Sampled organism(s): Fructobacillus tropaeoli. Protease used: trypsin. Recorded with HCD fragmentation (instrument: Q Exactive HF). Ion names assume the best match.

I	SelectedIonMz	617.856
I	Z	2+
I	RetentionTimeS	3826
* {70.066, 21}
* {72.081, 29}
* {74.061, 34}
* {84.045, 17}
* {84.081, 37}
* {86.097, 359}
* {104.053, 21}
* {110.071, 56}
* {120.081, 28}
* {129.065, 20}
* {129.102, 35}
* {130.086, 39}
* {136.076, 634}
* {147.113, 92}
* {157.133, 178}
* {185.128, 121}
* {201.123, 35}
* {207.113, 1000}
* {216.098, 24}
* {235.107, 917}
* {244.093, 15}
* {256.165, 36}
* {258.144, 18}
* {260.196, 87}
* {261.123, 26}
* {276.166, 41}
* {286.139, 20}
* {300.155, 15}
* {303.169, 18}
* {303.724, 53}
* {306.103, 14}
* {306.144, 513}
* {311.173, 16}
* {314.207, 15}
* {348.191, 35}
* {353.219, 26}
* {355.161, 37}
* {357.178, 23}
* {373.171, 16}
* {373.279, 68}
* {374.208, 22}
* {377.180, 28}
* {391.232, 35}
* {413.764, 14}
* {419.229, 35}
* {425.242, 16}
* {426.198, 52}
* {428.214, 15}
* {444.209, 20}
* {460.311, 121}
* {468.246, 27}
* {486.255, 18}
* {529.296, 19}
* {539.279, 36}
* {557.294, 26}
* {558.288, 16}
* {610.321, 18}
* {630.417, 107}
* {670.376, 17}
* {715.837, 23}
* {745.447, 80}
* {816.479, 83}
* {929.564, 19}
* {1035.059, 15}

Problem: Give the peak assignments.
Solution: y1 147.113, y2 260.196, y3 373.279, y4 460.311, y6 630.417, y7 745.447, y8 816.479, y9 929.564, b2 235.107, b3 306.144, b4 419.229, y1-18 129.102, y1-17 130.086, a2 207.113, a4 391.232, internal AL-28 157.133, internal AL 185.128, internal IS 201.123, internal ADG 244.093, internal ALA 256.165, internal GIS 258.144, internal DGI 286.139, internal LAD 300.155, internal ISL 314.207, internal YAL 348.191, internal LADG 357.178, internal DGIS 373.171, imm K-17 84.081, imm L/I 86.097, imm Y 136.076

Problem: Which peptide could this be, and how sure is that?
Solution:
  AYALADGISLLK | 0.99

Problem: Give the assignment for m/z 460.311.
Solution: The signal at m/z 460.311 is annotated y4: the last 4 residues (SLLK), charge 1+.